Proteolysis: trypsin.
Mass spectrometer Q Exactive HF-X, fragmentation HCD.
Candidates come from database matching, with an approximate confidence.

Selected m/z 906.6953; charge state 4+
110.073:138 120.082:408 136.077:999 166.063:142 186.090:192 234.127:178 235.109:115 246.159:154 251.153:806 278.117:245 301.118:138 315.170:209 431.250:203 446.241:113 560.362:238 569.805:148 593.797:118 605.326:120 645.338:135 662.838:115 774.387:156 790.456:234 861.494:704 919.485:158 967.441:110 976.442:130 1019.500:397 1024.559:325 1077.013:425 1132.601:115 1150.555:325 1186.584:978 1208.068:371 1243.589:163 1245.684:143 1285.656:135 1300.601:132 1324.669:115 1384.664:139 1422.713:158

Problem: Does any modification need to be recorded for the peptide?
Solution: Modifications to report: none.

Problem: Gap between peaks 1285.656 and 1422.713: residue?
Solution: For a gap of 137.057, the match is histidine (H), with residue mass 137.059.

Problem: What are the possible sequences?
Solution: LHPLVTEAYNADFDGDQMAIHVPLSDEAQAEAR
Confidence: 99%

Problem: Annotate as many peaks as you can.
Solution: Imm-H = 110.073, Imm-F = 120.082, Imm-Y = 136.077, int NA = 186.090, int AY = 235.109, y2 = 246.159, b2 = 251.153, int YN = 278.117, int NAD = 301.118, b8²⁺ = 431.250, y4 = 446.241, b5 = 560.362, b10²⁺ = 569.805, y11²⁺ = 593.797, b11²⁺ = 605.326, y6 = 645.338, b12²⁺ = 662.838, y7 = 774.387, b7 = 790.456, b8 = 861.494, y9 = 976.442, y19²⁺ = 1019.500, b9 = 1024.559, y20²⁺ = 1077.013, y21²⁺ = 1150.555, y11 = 1186.584, y22²⁺ = 1208.068, y23²⁺ = 1243.589, y12 = 1285.656, y24²⁺ = 1300.601, b12 = 1324.669, y13 = 1422.713

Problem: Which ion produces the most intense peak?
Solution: It is Imm-Y at m/z 136.077: the immonium ion of tyrosine.

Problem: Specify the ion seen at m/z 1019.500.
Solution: At m/z 1019.500: y19²⁺, corresponding to the last 19 residues (GDQMAIHVPLSDEAQAEAR), charge 2+.

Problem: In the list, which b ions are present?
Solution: b2, b5, b7, b8, b9, b10, b11 and b12.

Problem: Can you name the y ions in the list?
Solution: y2, y4, y6, y7, y9, y11, y12, y13, y19, y20, y21, y22, y23 and y24.